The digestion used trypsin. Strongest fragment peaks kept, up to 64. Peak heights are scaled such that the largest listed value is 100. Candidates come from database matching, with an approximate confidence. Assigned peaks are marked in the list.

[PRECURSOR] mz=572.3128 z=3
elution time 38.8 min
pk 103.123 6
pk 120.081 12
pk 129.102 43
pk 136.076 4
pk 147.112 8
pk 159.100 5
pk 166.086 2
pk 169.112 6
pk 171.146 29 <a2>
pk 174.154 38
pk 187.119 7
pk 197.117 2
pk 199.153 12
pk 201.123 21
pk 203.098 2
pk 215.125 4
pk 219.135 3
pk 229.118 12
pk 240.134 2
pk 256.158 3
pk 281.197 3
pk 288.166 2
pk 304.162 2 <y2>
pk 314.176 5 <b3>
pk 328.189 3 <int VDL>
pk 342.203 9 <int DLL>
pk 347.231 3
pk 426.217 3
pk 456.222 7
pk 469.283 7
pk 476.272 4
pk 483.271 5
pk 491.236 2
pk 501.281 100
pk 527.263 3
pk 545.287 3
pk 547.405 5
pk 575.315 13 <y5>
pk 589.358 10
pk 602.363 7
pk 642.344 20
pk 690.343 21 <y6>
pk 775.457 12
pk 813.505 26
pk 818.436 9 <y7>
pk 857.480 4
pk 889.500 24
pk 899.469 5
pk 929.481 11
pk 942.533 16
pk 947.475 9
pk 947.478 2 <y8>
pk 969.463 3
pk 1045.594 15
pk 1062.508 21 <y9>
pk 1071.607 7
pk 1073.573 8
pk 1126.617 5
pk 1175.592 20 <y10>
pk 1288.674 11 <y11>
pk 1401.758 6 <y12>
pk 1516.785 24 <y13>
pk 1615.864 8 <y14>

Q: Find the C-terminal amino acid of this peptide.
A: Arginine, written R.

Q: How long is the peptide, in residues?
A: Number of residues: 15.

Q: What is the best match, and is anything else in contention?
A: VVDLLLDEKN[Deamidated]ASLER [confident, 99%]

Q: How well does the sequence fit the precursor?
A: Calc. m/z 572.3122, error +1.0 ppm.

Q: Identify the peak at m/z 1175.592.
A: The ion y10 gives the peak at m/z 1175.592; it corresponds to the last 10 residues (LDEKNASLER), charge 1+.

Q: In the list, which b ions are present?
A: b3.